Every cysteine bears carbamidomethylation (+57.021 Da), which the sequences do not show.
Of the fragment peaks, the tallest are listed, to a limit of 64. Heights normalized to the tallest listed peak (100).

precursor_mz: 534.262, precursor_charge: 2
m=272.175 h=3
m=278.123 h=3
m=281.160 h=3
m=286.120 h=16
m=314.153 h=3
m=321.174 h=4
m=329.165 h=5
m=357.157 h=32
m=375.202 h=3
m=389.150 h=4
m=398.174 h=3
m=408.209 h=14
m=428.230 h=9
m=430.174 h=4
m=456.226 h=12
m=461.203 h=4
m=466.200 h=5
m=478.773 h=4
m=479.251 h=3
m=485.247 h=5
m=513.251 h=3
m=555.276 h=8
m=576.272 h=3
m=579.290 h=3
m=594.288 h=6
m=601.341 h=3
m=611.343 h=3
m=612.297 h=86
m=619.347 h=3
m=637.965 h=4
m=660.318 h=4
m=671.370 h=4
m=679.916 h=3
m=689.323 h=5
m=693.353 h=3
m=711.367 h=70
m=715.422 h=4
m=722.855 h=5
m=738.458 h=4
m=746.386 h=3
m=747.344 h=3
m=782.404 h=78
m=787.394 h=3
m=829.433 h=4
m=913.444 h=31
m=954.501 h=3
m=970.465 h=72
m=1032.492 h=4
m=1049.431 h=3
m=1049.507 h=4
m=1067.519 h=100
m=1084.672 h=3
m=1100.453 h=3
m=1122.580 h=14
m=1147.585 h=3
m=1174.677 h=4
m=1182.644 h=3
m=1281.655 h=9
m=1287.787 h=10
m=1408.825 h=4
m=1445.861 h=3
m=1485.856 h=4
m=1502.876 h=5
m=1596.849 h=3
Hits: {"PGMAVGFSSSK": 0.99}
Chemical formula: C46H74N12O15S
Monoisotopic mass: 1066.5117 Da
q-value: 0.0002
Precursor neutral mass: 1066.509 Da
Specificity: one end was not made by the enzyme
Residues the ladder does not order: S9-K11
Explained peaks: 286.12 (b3), 321.17 (y3), 329.17 (a4), 357.16 (b4), 375.20 (int. AVGF), 408.21 (y4), 428.23 (a5), 456.23 (b5), 513.25 (b6), 555.28 (y5), 594.29 (y6-H2O), 612.30 (y6), 660.32 (b7), 693.35 (y7-H2O), 711.37 (y7), 747.34 (b8), 782.40 (y8), 913.44 (y9), 970.47 (y10), 1067.52 (p)

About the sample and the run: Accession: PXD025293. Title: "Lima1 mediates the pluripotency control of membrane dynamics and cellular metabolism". The sample comes from Mus musculus. Protease used: trypsin. The experiment used timsTOF Pro as its mass spectrometer. Peaks come from MaxQuant's processed lists, in which most multiply charged fragments are given as 1+.